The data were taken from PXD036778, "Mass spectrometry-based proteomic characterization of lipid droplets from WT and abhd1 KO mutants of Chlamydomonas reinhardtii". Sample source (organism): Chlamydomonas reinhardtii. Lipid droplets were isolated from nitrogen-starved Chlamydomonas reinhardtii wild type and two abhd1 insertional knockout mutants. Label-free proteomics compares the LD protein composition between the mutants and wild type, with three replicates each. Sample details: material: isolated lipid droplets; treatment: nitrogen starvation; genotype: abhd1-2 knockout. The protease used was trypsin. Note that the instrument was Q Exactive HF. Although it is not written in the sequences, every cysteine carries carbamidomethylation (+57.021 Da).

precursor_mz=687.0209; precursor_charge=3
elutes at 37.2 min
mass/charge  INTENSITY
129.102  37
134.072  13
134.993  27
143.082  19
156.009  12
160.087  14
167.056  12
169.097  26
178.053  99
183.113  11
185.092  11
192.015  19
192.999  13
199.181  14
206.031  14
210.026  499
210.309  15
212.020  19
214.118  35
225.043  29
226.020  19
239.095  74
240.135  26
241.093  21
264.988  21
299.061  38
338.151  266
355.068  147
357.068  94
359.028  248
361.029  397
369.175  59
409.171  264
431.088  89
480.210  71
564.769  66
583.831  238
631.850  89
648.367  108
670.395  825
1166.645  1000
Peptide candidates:
* (pyro)-QEPAAAAAAEPEAAKPPKGSGK 0.60
Observed mass: 2058.041 Da
Peak annotations: {"129.102": "y(1)-H2O", "143.082": "internal AA", "169.097": "internal PA", "214.118": "internal AAA", "240.135": "internal PAA", "369.175": "internal EPAA", "409.171": "b(4)", "480.210": "b(5)", "583.831": "y(12)++", "670.395": "y(7)", "1166.645": "y(12)"}